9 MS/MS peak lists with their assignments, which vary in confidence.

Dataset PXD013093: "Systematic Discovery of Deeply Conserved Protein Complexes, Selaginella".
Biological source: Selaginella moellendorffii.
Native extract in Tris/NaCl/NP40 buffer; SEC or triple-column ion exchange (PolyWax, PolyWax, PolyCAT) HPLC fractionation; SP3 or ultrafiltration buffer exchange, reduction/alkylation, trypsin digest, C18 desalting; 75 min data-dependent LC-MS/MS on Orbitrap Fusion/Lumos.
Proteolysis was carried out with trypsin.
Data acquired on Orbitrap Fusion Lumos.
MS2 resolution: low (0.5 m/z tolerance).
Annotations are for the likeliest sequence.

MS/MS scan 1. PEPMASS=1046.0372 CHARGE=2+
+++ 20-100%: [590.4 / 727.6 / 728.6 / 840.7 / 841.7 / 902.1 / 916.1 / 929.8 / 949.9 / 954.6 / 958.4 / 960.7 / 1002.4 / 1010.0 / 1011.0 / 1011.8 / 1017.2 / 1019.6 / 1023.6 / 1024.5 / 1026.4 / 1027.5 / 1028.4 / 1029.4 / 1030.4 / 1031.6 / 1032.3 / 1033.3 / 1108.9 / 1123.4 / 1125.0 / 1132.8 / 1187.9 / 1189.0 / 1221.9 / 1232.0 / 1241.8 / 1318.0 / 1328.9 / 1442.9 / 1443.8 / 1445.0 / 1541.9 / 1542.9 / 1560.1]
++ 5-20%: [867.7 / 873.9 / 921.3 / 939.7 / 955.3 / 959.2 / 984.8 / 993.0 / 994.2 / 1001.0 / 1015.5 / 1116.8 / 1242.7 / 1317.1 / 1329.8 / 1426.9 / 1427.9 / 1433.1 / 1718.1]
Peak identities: 590.4 y5; 727.6 y6; 840.7 y7; 939.7 y8; 958.4 y17^2; 1031.6 b10-H2O; 1132.8 b11-H2O; 1187.9 y10; 1426.9 y12-NH3; 1427.9 y12-NH3 isotope; 1541.9 y13-NH3; 1542.9 y13-NH3 isotope
ID: SSLGSVDQQFTVIHSENLK isolated at M+2
Confidence: low
Could also be: SSLGSVDQQ[Deamidated]FTVIHSENLK isolated at M+1 - very low
A deamidated peptide is hard to tell from a heavier isotope of the unmodified one.

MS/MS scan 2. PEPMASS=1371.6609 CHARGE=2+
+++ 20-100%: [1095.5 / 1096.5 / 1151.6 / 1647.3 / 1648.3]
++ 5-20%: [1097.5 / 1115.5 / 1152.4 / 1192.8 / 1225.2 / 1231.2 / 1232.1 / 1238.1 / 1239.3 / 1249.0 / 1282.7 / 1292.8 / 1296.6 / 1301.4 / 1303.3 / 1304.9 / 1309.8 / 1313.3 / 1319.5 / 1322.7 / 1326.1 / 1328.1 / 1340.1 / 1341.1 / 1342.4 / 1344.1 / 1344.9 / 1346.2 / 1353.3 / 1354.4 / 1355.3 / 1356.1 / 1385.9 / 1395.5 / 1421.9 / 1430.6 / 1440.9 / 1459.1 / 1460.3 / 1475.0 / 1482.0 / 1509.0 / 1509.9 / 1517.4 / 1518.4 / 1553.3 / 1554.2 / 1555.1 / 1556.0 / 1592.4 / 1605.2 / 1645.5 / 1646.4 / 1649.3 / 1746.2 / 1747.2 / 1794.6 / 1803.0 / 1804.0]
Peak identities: 1095.5 b9; 1096.5 b9 isotope; 1647.3 y13; 1648.3 y13 isotope; 1746.2 y14; 1747.2 y14 isotope
ID: DEFNDVYIVYELMDTDLHQIIR isolated at M+1
Confidence: very low

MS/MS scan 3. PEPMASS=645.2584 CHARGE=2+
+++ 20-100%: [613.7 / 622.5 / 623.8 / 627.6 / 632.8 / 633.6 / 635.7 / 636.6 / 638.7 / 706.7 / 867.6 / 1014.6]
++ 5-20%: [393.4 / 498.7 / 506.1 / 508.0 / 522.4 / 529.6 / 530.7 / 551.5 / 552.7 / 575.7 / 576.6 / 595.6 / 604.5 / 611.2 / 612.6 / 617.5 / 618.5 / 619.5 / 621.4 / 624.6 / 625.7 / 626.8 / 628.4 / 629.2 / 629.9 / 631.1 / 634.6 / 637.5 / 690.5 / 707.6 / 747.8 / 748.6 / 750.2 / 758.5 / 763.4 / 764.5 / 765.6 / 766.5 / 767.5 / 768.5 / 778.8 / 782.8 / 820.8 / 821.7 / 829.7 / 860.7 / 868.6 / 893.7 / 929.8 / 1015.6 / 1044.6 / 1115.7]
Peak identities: 393.4 y3; 508.0 y8^2; 522.4 y4; 621.4 b5-H2O; 636.6 prec-H2O^2; 766.5 y6; 767.5 y6 isotope; 867.6 y7; 868.6 y7 isotope; 1014.6 y8; 1015.6 y8 isotope; 1115.7 b9
ID: GW[Dioxidation]M[Oxidation]TDEEFAR
Confidence: high
Cleavages seen: 6 of 9
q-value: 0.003

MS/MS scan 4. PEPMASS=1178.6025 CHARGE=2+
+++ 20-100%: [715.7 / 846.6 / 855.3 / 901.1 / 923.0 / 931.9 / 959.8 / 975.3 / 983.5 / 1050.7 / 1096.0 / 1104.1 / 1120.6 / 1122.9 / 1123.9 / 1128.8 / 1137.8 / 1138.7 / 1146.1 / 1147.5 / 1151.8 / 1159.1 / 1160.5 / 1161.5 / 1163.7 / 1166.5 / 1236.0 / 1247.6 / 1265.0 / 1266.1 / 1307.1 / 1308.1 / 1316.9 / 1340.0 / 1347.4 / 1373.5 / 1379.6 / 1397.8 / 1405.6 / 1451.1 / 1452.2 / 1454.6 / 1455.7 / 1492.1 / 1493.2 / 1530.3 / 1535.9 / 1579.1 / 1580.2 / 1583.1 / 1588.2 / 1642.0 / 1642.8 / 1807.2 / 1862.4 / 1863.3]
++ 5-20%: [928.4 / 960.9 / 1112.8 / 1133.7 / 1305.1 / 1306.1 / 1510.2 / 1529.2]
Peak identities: 715.7 y6; 846.6 y7; 959.8 y8; 960.9 y8 isotope; 1122.9 y9; 1123.9 y9 isotope; 1236.0 y10; 1397.8 b13; 1642.0 b15
ID: SGVYSPSVQN[Deamidated]TLYLMAQEVLR
Confidence: very low
Could also be: SGVYSPSVQNTLYLMAQEVLR isolated at M+1 - very low; SGVYSPSVQ[Deamidated]NTLYLMAQEVLR - very low
A deamidated peptide is hard to tell from a heavier isotope of the unmodified one.

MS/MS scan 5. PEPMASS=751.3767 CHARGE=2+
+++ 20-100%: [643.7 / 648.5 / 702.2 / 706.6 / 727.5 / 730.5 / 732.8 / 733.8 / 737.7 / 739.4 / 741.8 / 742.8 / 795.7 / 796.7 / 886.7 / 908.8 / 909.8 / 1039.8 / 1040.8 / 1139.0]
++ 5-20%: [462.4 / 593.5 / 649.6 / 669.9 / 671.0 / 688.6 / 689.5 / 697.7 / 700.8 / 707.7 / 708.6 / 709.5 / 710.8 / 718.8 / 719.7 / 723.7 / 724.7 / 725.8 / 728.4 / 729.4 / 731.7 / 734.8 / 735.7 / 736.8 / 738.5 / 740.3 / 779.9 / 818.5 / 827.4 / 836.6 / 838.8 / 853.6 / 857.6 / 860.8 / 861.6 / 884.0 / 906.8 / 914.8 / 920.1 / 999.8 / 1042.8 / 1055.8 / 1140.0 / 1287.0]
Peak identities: 462.4 b4; 593.5 b5; 643.7 y11^2; 648.5 y6; 649.6 y6 isotope; 688.6 b6-H2O; 689.5 b6-NH3; 700.8 y12^2; 706.6 b6; 741.8 prec-H2O^2; 795.7 y7; 796.7 y7 isotope; 836.6 b7-NH3; 853.6 b7; 908.8 y8; 909.8 y8 isotope; 1039.8 y9; 1040.8 y9 isotope; 1139.0 y10; 1140.0 y10 isotope
ID: TNM[Oxidation]VMIFGEITTK isolated at M+1
Confidence: moderate
Could also be: TNMVM[Oxidation]IFGEITTK isolated at M+1 - very low
The doubt is over which residue is modified.

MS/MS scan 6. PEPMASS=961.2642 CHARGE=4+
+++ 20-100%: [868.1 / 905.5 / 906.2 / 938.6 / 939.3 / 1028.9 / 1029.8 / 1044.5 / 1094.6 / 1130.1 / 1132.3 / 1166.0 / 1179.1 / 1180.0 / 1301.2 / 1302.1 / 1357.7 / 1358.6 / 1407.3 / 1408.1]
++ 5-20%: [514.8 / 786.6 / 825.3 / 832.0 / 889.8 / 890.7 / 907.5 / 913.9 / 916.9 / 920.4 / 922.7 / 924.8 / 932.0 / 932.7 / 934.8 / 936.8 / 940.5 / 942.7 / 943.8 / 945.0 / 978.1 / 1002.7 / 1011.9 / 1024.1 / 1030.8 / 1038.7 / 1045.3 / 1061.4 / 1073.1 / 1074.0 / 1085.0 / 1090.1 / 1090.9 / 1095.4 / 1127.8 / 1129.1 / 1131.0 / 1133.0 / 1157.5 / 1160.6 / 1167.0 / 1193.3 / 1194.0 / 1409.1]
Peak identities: 514.8 y10^2; 905.5 b25^3; 938.6 b26^3; 1028.9 y10; 1029.8 y10 isotope; 1044.5 b19^2; 1127.8 y11; 1129.1 b21^2; 1179.1 b22^2; 1357.7 b25^2
ID: AIEMMLLSKPVTSEEGKELGLVDELVPAEAVLTTAR isolated at M+2
Confidence: low

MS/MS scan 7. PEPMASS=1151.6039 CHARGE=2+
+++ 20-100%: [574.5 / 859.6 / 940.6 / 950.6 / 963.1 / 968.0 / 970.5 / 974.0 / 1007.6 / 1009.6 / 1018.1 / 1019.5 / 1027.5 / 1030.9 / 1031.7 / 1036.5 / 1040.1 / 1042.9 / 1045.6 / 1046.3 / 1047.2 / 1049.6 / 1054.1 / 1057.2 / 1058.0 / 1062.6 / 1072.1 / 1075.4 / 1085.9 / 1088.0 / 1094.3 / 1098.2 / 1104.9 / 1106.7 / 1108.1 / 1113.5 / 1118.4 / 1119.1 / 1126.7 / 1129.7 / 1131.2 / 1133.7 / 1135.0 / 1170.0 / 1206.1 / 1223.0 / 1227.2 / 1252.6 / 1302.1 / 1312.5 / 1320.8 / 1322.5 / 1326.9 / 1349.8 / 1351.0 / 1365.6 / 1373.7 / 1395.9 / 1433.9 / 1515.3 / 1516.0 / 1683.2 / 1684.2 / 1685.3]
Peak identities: no assignments
ID: unknown

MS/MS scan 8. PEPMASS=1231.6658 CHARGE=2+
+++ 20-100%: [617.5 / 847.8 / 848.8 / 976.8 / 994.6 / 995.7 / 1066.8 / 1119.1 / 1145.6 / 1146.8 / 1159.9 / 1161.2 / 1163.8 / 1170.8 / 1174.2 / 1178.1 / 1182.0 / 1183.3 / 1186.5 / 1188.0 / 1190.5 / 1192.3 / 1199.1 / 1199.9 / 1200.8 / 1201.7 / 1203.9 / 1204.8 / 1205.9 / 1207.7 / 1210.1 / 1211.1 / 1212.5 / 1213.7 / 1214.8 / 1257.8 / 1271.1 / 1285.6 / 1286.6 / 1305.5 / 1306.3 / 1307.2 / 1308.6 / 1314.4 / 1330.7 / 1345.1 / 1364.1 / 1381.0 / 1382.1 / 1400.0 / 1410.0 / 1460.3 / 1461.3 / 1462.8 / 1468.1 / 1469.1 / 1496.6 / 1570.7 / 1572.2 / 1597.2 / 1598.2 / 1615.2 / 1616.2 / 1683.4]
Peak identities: 617.5 y11^2; 847.8 y7; 848.8 y7 isotope; 976.8 b10-H2O; 1381.0 y12; 1468.1 y13; 1469.1 y13 isotope; 1615.2 b16; 1616.2 b16 isotope
ID: ATPLANIVTLSM[Oxidation]SADLPIVVEYK isolated at M+1
Confidence: low

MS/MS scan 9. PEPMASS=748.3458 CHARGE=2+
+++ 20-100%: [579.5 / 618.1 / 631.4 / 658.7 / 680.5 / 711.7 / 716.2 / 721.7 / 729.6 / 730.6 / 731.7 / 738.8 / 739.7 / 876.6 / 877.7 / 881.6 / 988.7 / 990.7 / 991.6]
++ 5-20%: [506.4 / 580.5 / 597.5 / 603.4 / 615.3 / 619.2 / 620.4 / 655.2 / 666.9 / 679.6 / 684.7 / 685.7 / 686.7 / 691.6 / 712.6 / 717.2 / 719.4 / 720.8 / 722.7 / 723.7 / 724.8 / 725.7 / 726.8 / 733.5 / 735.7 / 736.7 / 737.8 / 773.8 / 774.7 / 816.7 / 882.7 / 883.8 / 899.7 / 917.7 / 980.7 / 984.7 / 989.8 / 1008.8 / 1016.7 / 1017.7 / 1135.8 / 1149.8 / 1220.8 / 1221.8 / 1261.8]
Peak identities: 506.4 b5; 579.5 y5; 580.5 y5 isotope; 603.4 b6-NH3; 620.4 b6; 631.4 y12^2; 680.5 y6; 876.6 y8; 877.7 y8 isotope; 917.7 b9; 990.7 y9; 991.6 y9 isotope; 1261.8 y12
ID: YAN[Deamidated]GVNPVTGMDTR
Confidence: high
Cleavages seen: 5 of 13
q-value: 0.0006